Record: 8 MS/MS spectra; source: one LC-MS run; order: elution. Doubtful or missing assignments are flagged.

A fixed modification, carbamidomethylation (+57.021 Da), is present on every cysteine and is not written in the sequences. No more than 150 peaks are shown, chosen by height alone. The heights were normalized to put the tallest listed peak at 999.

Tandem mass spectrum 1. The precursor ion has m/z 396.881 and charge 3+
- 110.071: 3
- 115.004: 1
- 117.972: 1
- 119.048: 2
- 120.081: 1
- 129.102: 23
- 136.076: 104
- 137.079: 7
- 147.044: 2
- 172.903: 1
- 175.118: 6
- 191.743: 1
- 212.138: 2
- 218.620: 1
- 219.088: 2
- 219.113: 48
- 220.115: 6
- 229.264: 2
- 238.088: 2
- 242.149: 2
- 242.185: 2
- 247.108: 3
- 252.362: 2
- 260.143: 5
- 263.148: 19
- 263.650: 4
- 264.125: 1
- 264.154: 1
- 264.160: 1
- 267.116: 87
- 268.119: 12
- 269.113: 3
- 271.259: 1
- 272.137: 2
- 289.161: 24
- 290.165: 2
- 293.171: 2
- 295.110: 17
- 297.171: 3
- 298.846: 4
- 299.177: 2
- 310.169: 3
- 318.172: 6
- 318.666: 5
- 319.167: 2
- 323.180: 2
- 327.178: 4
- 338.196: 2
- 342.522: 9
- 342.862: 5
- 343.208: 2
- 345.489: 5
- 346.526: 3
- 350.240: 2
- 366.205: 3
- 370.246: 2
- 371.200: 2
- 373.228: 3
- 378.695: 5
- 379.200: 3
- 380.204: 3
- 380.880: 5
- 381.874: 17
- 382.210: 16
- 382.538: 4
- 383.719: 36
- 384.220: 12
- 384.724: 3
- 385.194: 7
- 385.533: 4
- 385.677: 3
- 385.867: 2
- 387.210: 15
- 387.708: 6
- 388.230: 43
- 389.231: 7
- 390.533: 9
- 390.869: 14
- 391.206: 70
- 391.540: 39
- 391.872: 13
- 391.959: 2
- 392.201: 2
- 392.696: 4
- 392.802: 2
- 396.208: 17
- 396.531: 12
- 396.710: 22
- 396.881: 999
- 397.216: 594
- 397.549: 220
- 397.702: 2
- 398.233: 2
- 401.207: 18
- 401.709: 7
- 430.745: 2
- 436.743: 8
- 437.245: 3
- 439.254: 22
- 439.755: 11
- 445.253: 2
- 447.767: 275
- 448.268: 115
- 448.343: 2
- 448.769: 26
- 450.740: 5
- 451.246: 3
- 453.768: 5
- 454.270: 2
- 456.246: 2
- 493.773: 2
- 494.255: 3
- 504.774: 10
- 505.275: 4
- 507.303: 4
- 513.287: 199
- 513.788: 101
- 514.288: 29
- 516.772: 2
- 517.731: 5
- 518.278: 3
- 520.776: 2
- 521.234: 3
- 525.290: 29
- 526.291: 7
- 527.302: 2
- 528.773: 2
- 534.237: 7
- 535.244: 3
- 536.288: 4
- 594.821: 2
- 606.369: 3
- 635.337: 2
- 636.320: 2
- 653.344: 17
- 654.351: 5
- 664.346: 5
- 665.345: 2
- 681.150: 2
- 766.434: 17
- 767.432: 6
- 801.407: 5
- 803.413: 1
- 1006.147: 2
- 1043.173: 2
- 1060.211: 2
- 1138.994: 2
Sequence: YMKLQHVNR
Match confidence: 0.99
Modified residues: none
Calculated mass: 1187.6233 Da
Explained intensity: 89%
Bonds covered: 8 of 8
Peak assignments: 110.071: immonium H, 136.076: immonium Y, 137.079: immonium Y isotope, 175.118: y1, 242.149: int LQ, 242.185: int KL, 260.143: int MK, 263.148: y4(2+), 263.650: y4(2+) isotope, 264.154: y4(2+) 2nd isotope, 267.116: a2, 268.119: a2 isotope, 272.137: y2-17, 289.161: y2, 290.165: y2 isotope, 295.110: b2, 298.846: y7(3+), 318.666: y5-17(2+), 319.167: y5-17(2+) isotope, 327.178: y5(2+), 370.246: int KLQ, 371.200: y3-17, 373.228: int MKL, 383.719: y6(2+), 384.220: y6(2+) isotope, 384.724: y6(2+) 2nd isotope, 388.230: y3, 389.231: y3 isotope, 391.206: parent-17(3+), 391.540: parent-17(3+) isotope, 391.872: parent-17(3+) 2nd isotope, 392.201: b6-18(2+), 392.696: b6-17(2+), 396.881: parent(3+), 397.216: parent(3+) isotope, 397.549: parent(3+) 2nd isotope, 401.207: b6(2+), 401.709: b6(2+) isotope, 439.254: y7-17(2+), 439.755: y7-17(2+) isotope, 447.767: y7(2+), 448.268: y7(2+) isotope, 448.769: y7(2+) 2nd isotope, 450.740: b7(2+), 504.774: y8-17(2+), 505.275: y8-17(2+) isotope, 507.303: int KLQH, 513.287: y8(2+), 513.788: y8(2+) isotope, 514.288: y8(2+) 2nd isotope, 518.278: b4-18, 525.290: y4, 526.291: y4 isotope, 536.288: b4, 594.821: parent(2+), 636.320: y5-17, 653.344: y5, 654.351: y5 isotope, 664.346: b5, 665.345: b5 isotope, 766.434: y6, 767.432: y6 isotope, 801.407: b6

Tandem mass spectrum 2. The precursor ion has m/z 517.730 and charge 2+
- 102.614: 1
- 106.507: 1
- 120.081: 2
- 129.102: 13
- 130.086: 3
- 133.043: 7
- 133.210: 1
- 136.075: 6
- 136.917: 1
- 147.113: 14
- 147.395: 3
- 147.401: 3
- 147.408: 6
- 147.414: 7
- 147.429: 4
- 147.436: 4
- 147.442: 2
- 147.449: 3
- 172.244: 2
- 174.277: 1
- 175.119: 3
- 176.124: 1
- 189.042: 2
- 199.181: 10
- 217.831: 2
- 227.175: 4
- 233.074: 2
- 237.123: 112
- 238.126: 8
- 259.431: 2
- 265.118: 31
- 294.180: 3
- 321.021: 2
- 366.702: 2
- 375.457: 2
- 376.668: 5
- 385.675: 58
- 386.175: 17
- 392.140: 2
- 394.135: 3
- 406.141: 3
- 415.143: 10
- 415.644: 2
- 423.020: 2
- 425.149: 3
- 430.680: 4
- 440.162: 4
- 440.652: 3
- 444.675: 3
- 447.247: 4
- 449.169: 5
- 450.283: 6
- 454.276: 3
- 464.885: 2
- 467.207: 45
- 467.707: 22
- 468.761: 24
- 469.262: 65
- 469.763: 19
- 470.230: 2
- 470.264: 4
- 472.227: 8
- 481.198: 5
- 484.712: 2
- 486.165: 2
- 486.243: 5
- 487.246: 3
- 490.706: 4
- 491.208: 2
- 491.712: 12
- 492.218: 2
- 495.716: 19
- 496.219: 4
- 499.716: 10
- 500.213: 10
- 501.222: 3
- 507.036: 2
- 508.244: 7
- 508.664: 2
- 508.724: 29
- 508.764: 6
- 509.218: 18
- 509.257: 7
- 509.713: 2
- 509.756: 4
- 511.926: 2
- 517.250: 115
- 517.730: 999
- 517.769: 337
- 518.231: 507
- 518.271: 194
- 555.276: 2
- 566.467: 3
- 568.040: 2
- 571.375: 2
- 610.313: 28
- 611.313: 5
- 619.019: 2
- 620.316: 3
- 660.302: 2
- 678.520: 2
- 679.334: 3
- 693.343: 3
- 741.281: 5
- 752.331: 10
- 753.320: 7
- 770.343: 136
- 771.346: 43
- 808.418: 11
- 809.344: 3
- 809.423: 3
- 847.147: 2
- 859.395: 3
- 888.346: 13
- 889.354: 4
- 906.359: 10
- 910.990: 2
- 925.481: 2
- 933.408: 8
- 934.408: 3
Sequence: TYCCRFK
Match confidence: 0.99
Modified residues: only the fixed ones
Calculated mass: 1033.4474 Da
Explained intensity: 67%
Bonds covered: 6 of 6
Peak assignments: 120.081: immonium F, 129.102: y1-18, 130.086: y1-17, 133.043: immonium C(cam), 136.075: immonium Y, 147.113: y1, 237.123: a2, 238.126: a2 isotope, 265.118: b2, 294.180: y2, 385.675: y5(2+), 386.175: y5(2+) isotope, 425.149: b3, 444.675: b6(2+), 450.283: y3, 467.207: y6(2+), 467.707: y6(2+) isotope, 508.724: parent-18(2+), 509.218: parent-17(2+), 517.730: parent(2+), 518.231: parent(2+) isotope, 610.313: y4, 611.313: y4 isotope, 741.281: b5, 753.320: y5-17, 770.343: y5, 771.346: y5 isotope, 888.346: b6, 889.354: b6 isotope, 933.408: y6, 934.408: y6 isotope

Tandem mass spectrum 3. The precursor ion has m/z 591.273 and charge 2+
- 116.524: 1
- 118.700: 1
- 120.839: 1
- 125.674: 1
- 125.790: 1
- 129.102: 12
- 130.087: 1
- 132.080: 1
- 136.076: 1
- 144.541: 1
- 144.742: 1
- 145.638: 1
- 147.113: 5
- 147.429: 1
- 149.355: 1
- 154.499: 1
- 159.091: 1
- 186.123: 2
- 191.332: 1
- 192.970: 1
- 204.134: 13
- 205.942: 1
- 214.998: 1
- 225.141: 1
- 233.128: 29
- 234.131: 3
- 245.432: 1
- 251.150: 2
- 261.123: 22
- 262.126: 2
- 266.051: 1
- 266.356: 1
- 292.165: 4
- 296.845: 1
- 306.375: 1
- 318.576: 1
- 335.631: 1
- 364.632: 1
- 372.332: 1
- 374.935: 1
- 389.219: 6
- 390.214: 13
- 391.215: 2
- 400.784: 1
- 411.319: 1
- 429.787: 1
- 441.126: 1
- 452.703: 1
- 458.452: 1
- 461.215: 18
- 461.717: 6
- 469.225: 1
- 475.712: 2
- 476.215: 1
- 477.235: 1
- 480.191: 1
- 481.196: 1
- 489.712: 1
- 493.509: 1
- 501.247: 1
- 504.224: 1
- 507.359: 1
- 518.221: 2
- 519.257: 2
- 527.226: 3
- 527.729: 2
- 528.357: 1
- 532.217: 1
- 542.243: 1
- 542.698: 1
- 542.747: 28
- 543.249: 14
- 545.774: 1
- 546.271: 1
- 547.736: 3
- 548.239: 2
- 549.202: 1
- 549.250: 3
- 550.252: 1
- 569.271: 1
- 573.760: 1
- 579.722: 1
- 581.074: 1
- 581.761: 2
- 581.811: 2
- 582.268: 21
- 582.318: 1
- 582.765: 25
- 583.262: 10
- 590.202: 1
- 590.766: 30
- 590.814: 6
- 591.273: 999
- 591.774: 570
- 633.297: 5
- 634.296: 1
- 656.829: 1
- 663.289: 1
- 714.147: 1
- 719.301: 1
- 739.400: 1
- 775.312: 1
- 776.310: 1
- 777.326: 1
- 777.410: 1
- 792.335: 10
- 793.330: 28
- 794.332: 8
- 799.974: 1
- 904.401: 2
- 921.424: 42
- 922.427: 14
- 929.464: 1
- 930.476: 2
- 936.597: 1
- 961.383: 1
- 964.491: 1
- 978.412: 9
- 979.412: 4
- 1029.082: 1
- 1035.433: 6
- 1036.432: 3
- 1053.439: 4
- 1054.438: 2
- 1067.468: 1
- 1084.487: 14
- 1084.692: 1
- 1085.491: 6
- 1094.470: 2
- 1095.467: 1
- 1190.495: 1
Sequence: PYKCNEWGK
Match confidence: 0.99
Modified residues: only the fixed ones
Calculated mass: 1180.5335 Da
Explained intensity: 95%
Bonds covered: 8 of 8
Peak assignments: 129.102: y1-18, 130.087: y1-17, 136.076: immonium Y, 147.113: y1, 159.091: immonium W, 186.123: y2-18, 204.134: y2, 233.128: a2, 234.131: a2 isotope, 261.123: b2, 262.126: b2 isotope, 292.165: int YK, 389.219: b3, 390.214: y3, 391.215: y3 isotope, 452.703: y7-17(2+), 461.215: y7(2+), 461.717: y7(2+) isotope, 489.712: b7(2+), 501.247: y4-18, 518.221: b8(2+), 519.257: y4, 532.217: b4-17, 542.747: y8(2+), 543.249: y8(2+) isotope, 549.250: b4, 550.252: b4 isotope, 582.268: parent-18(2+), 582.765: parent-17(2+), 583.262: parent-17(2+) isotope, 590.202: int CNEW, 591.273: parent(2+), 591.774: parent(2+) isotope, 633.297: y5, 634.296: y5 isotope, 663.289: b5, 775.312: b6-17, 776.310: b6-17 isotope, 792.335: b6, 793.330: y6, 794.332: y6 isotope, 904.401: y7-17, 921.424: y7, 922.427: y7 isotope, 961.383: b7-17, 978.412: b7, 979.412: b7 isotope, 1035.433: b8, 1036.432: b8 isotope, 1067.468: y8-17, 1084.487: y8, 1085.491: y8 isotope

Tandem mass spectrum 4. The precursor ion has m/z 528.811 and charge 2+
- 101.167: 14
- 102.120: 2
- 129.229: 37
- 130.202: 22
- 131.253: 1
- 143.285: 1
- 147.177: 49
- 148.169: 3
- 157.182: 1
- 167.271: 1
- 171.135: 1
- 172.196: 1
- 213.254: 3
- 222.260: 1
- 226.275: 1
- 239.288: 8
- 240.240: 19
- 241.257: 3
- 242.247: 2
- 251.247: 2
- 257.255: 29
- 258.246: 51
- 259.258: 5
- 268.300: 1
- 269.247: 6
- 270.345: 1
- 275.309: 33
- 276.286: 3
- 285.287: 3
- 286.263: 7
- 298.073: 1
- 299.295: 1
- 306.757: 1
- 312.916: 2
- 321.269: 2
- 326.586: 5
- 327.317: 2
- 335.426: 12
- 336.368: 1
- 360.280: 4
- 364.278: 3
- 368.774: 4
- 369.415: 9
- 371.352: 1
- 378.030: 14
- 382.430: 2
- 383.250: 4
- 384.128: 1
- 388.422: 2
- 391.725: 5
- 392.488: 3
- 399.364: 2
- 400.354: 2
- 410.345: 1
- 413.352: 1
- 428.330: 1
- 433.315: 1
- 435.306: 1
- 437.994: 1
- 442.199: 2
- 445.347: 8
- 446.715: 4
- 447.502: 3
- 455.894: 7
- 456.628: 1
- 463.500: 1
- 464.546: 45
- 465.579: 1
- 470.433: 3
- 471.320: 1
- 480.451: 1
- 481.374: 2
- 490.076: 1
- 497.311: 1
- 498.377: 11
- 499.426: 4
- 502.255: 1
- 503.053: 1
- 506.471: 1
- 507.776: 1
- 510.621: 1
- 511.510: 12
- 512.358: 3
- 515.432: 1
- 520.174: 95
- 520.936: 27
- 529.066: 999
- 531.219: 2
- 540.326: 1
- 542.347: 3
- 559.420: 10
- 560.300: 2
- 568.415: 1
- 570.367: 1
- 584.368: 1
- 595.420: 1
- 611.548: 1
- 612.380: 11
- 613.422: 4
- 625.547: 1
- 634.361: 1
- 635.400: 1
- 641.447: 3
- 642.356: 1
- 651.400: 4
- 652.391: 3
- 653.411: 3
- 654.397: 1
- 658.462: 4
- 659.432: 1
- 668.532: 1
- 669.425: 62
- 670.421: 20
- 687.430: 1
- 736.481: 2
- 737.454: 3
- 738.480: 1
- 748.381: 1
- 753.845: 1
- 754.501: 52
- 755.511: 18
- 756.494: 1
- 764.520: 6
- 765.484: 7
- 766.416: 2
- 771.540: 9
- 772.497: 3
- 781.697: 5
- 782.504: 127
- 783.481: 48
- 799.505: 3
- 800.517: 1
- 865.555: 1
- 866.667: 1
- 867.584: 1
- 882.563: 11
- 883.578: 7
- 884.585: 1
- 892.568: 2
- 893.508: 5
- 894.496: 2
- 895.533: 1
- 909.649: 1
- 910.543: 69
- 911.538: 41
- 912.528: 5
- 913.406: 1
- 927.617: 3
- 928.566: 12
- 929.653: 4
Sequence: ERLVNGIQK
Match confidence: 0.60
Peak assignments: 391.725: b7(2+), 910.543: y8-17, 911.538: y8-17 isotope

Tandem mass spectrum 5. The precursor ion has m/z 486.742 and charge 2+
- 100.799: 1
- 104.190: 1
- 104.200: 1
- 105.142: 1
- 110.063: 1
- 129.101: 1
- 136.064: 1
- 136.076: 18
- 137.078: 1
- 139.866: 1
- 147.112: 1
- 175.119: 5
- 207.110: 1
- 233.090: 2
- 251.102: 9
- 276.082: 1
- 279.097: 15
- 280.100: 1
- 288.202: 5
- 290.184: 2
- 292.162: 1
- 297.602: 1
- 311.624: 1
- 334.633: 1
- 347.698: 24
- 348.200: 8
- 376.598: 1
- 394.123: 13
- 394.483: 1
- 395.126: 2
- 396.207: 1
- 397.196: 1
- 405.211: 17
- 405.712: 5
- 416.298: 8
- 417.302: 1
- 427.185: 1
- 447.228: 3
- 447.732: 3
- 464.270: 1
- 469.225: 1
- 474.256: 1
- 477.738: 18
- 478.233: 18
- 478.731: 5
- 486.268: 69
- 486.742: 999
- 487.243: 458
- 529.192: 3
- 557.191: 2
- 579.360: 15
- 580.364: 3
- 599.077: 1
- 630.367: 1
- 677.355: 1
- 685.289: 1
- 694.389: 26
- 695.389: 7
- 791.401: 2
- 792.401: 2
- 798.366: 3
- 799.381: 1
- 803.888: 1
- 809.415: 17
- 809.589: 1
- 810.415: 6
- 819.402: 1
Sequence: YDDYKIR
Match confidence: 0.99
Modified residues: none
Calculated mass: 971.4712 Da
Explained intensity: 95%
Bonds covered: 6 of 6
Peak assignments: 136.076: immonium Y, 137.078: immonium Y isotope, 175.119: y1, 251.102: a2, 279.097: b2, 280.100: b2 isotope, 288.202: y2, 290.184: y4(2+), 334.633: b5-17(2+), 347.698: y5(2+), 348.200: y5(2+) isotope, 394.123: b3, 395.126: b3 isotope, 396.207: y6-18(2+), 405.211: y6(2+), 405.712: y6(2+) isotope, 416.298: y3, 417.302: y3 isotope, 477.738: parent-18(2+), 478.233: parent-17(2+), 478.731: parent-17(2+) isotope, 486.742: parent(2+), 487.243: parent(2+) isotope, 529.192: a4, 557.191: b4, 579.360: y4, 580.364: y4 isotope, 677.355: y5-17, 685.289: b5, 694.389: y5, 695.389: y5 isotope, 791.401: y6-18, 792.401: y6-18 isotope, 798.366: b6, 809.415: y6, 810.415: y6 isotope

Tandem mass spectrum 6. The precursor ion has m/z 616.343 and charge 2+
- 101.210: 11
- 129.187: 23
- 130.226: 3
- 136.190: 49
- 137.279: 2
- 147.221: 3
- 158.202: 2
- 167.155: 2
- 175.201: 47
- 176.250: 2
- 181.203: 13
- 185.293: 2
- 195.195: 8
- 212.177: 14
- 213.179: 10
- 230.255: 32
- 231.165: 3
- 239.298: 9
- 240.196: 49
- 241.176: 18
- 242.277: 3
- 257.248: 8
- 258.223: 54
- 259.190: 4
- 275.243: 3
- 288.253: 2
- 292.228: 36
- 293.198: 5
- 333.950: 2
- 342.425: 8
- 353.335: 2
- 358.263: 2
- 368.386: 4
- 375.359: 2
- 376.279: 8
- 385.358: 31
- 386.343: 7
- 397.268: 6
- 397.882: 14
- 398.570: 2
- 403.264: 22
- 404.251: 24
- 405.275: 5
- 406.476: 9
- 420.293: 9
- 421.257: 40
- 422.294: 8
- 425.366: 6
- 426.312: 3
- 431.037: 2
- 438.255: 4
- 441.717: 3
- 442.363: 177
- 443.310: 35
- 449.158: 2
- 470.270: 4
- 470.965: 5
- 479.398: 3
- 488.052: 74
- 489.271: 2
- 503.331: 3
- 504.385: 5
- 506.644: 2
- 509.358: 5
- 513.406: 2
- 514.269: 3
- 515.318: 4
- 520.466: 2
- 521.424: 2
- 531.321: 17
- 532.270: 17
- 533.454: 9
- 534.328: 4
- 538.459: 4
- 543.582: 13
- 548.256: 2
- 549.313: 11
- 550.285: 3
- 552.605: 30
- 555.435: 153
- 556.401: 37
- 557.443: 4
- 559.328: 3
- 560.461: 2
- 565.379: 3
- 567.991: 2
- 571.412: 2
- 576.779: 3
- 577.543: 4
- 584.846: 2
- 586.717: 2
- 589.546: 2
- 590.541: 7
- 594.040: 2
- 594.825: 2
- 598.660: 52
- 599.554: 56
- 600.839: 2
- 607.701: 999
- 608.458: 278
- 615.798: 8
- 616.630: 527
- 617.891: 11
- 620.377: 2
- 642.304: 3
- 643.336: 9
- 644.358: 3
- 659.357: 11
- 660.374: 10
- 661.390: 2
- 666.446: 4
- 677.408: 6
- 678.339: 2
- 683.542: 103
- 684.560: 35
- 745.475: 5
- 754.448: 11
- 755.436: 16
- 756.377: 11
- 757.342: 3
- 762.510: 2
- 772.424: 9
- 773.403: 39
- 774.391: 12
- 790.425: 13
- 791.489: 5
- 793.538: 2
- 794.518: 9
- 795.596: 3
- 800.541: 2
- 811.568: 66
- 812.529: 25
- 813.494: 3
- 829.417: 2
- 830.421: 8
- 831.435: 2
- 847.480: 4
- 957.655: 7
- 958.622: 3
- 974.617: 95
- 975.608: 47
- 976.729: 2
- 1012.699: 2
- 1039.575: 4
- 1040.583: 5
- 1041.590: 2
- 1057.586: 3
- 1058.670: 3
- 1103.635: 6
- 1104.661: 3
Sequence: QEYQKLGPIR
Match confidence: 0.60
Peak assignments: 790.425: b6, 829.417: b7-18, 830.421: b7-17, 1039.575: b9-18, 1040.583: b9-18 isotope, 1041.590: b9-18 2nd isotope, 1057.586: b9, 1103.635: y9

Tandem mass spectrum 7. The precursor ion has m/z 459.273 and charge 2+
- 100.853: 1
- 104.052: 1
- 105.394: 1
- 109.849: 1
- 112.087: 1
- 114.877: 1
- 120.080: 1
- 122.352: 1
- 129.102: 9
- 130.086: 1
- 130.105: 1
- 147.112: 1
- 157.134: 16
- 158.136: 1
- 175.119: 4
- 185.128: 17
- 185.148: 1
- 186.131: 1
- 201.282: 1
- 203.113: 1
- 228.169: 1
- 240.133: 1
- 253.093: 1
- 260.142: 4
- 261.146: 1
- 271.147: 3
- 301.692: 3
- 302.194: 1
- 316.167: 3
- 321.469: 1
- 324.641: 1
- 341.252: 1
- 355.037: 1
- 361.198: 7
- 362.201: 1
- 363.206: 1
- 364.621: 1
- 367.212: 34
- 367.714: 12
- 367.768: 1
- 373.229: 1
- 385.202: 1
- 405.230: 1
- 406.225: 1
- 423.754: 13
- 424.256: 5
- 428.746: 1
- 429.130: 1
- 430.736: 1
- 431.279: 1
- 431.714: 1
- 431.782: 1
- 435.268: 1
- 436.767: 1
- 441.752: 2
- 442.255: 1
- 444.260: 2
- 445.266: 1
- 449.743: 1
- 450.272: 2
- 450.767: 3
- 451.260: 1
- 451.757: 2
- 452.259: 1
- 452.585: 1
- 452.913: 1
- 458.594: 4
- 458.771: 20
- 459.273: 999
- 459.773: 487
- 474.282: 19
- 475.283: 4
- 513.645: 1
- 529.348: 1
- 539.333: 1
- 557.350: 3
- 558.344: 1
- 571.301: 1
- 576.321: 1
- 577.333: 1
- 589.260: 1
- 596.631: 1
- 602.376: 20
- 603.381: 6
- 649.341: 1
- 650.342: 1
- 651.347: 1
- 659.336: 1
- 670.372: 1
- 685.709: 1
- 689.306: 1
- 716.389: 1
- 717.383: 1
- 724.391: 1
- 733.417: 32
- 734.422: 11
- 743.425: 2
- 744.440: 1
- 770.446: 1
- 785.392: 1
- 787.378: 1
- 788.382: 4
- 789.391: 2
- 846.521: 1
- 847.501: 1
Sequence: ALMKLWR
Match confidence: 0.99
Modified residues: none
Calculated mass: 916.5317 Da
Explained intensity: 96%
Bonds covered: 6 of 6
Peak assignments: 104.052: immonium M, 112.087: immonium R-17, 157.134: a2, 158.136: a2 isotope, 175.119: y1, 185.128: b2, 186.131: b2 isotope, 260.142: int MK, 261.146: int MK isotope, 301.692: y4(2+), 302.194: y4(2+) isotope, 316.167: b3, 361.198: y2, 362.201: y2 isotope, 363.206: y2 2nd isotope, 367.212: y5(2+), 367.714: y5(2+) isotope, 373.229: int LMK, 423.754: y6(2+), 424.256: y6(2+) isotope, 444.260: b4, 445.266: b4 isotope, 450.272: parent-18(2+), 459.273: parent(2+), 459.773: parent(2+) isotope, 474.282: y3, 475.283: y3 isotope, 539.333: b5-18, 557.350: b5, 602.376: y4, 603.381: y4 isotope, 716.389: y5-17, 733.417: y5, 734.422: y5 isotope, 743.425: b6

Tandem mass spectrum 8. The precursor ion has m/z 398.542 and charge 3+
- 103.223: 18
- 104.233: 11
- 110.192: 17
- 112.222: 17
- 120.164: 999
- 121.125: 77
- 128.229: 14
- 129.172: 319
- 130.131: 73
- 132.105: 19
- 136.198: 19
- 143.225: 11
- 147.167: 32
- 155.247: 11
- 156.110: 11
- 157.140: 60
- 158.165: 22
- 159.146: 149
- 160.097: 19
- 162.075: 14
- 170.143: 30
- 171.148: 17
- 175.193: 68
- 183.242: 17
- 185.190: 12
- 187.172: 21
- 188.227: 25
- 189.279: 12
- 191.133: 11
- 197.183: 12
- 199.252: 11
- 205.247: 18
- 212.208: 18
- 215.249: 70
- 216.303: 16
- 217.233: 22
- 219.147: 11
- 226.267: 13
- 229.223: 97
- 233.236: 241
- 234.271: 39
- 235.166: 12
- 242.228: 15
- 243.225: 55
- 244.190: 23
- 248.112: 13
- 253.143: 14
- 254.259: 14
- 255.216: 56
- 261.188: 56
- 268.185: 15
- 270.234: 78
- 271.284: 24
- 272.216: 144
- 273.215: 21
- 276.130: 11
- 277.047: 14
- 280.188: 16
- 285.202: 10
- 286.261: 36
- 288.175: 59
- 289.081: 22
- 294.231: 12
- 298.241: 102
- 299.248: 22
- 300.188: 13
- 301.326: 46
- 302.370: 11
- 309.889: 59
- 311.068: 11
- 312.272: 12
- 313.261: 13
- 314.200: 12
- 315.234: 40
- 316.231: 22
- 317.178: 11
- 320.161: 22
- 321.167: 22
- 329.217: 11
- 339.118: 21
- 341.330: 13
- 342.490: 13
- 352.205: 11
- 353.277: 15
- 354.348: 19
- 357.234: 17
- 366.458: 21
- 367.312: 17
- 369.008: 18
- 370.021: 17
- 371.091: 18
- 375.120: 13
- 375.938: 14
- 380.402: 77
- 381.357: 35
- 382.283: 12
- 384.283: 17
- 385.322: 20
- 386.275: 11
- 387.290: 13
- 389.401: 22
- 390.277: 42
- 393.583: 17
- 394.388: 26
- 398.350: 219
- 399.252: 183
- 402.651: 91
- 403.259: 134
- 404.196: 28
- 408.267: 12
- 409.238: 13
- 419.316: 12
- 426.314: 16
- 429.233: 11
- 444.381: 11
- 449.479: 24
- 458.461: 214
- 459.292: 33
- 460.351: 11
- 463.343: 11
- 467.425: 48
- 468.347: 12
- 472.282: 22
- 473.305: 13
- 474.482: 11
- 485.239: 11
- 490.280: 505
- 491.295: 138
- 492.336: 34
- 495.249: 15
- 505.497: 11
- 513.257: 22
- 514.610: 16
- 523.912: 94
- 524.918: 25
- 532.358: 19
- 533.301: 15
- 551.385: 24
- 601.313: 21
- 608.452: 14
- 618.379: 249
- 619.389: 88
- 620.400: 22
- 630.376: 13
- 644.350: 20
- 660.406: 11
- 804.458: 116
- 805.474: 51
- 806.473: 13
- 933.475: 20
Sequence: FLEWKSMPR
Match confidence: 0.60
Peak assignments: 601.313: y5-17, 933.475: y7

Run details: Recorded for this sample: run type: standard. Precursors were fragmented using HCD. Material: synthetic peptides.